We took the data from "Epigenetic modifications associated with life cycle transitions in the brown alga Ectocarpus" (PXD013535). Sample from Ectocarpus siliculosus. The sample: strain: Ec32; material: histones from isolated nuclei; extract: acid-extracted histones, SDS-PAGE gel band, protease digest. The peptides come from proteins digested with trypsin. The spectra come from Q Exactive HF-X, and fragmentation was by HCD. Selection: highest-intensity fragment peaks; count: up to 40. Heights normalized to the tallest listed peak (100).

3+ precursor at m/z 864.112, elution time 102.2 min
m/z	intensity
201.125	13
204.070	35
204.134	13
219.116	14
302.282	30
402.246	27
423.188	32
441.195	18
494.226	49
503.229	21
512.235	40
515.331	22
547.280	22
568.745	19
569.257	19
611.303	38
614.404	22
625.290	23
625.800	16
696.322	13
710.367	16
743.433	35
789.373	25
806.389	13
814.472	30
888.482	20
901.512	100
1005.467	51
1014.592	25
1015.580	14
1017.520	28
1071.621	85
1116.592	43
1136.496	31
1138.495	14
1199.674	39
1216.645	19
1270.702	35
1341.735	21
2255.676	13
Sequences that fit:
1. M(+15.99)VGTSLEAAEMLAAQGISAEVINLR: 65%
2. MVGTSLEAAEM(+15.99)LAAQGISAEVINLR: 30%
Organism: Ectocarpus siliculosus
Measured neutral mass: 2589.314 Da
Peaks accounted for (first sequence):
- 201.125: int(SL)
- 219.116: a2
- 402.246: y3
- 515.331: y4
- 614.404: y5
- 743.433: y6
- 814.472: y7
- 901.512: y8
- 1005.467: b10
- 1014.592: y9
- 1071.621: y10
- 1136.496: b11
- 1199.674: y11
- 1270.702: y12
- 1341.735: y13